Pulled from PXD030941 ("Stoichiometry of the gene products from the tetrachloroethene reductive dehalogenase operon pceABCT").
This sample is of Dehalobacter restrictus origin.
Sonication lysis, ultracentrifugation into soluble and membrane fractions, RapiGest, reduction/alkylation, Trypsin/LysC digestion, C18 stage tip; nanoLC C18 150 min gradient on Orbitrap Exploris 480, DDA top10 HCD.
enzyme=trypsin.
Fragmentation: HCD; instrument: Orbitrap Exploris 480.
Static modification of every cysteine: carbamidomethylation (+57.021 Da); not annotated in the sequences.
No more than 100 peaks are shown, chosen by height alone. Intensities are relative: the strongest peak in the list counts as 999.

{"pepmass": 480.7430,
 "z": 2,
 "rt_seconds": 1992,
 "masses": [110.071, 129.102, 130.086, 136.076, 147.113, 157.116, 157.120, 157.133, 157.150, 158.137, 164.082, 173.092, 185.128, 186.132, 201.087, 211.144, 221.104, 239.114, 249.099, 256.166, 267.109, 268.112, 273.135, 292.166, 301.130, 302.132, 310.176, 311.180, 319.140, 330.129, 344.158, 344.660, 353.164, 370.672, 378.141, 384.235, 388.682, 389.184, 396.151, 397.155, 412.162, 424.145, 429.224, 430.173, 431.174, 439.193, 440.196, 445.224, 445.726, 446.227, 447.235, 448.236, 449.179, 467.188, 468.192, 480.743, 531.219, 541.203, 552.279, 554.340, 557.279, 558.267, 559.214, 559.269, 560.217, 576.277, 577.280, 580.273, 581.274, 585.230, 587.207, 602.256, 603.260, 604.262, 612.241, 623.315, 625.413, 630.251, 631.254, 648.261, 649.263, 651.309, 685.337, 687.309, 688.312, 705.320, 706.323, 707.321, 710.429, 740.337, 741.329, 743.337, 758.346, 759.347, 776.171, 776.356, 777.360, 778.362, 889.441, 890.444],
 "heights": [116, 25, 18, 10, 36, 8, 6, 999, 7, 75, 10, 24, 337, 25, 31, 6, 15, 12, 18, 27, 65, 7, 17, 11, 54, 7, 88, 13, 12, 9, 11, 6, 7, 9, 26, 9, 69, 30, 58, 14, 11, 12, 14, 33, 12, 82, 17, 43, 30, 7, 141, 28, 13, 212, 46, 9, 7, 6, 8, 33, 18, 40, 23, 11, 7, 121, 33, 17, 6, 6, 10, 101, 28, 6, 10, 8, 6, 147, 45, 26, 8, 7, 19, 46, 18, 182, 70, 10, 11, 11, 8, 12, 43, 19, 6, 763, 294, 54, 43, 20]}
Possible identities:
1. ALAEEHYK (prob. 99%)
Modifications: none; Elemental formula: C43H65N11O14; Monoisotopic mass: 959.4712 Da; Mass error: +0.2 ppm; Explained intensity: 86%; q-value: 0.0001; Species: Dehalobacter restrictus; Observed mass: 959.471 Da
Assigned peaks: 110.071 Imm-H; 129.102 y1-18; 130.086 y1-17; 136.076 Imm-Y; 147.113 y1; 157.133 a2; 158.137 a2 iso1; 173.092 internal AE-28; 185.128 b2; 186.132 b2 iso1; 201.087 internal AE; 239.114 internal EH-28; 249.099 internal EH-18; 256.166 b3; 267.109 internal EH; 268.112 internal EH iso1; 273.135 internal HY-28; 292.166 y2-18; 301.130 internal HY; 302.132 internal HY iso1; 310.176 y2; 311.180 y2 iso1; 330.129 internal AEE; 344.158 y5-18(2+); 344.660 y5-18(2+) iso1; 353.164 y5(2+); 378.141 internal EEH-18; 388.682 y6(2+); 389.184 y6(2+) iso1; 396.151 internal EEH; 397.155 internal EEH iso1; 412.162 internal EHY-18; 429.224 y3-18; 430.173 internal EHY; 431.174 internal EHY iso1; 445.224 y7(2+); 445.726 y7(2+) iso1; 446.227 y7(2+) iso2; 447.235 y3; 448.236 y3 iso1; 467.188 internal AEEH; 468.192 internal AEEH iso1; 480.743 precursor(2+); 558.267 y4-18; 559.214 internal EEHY; 559.269 y4-18 iso1; 560.217 internal EEHY iso1; 576.277 y4; 577.280 y4 iso1; 623.315 a6; 651.309 b6; 687.309 y5-18; 688.312 y5-18 iso1; 705.320 y5; 706.323 y5 iso1; 707.321 y5 iso2; 758.346 y6-18; 759.347 y6-18 iso1; 776.356 y6; 777.360 y6 iso1; 778.362 y6 iso2; 889.441 y7; 890.444 y7 iso1